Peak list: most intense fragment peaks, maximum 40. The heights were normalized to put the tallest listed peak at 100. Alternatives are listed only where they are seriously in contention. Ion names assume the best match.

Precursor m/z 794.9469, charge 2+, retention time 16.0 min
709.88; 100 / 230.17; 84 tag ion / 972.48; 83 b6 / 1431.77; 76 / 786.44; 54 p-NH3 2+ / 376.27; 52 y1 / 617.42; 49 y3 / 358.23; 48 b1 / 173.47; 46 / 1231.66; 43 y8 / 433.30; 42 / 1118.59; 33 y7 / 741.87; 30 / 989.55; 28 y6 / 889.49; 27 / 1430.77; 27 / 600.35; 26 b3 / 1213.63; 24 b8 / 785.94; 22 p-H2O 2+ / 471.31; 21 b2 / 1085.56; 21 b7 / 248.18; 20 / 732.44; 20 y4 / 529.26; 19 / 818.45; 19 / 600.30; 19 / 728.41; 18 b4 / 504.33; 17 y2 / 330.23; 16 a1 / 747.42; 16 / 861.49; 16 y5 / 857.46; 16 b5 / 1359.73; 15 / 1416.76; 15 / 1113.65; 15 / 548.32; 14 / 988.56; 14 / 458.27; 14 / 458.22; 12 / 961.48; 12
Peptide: (tmt)-QLEQEN(deam)LQK(tmt)
Reliability: 0.99
Modified residues: a TMT 6/10/11-plex tag on the N-terminus, deamidation on N6 and a TMT 6/10/11-plex tag on K9; Chemical formula: C63[13C]8H119N15[15N]2O23; Theoretical neutral mass: 1587.8874 Da; Matched intensity: 56%; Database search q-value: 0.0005; Source protein: Putative tropomyosin protein (CTHT_0027890, G0S7E8); Protein positions: 31-39; Precursor neutral mass: 1587.879 Da; Residues the ladder does not order: none

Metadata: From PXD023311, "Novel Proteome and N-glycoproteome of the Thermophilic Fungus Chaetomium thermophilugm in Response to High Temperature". Sample origin: Thermochaetoides thermophila. Sample details: strain: CGMCC 3.17990; material: mycelium; medium: CCM medium; time: 3 days growth; temperature: 30, 50 and 55 °C mixed in one TMT set; fraction: 5. For digestion, trypsin was used. MS2 spectra: HCD, acquired on Q Exactive Plus.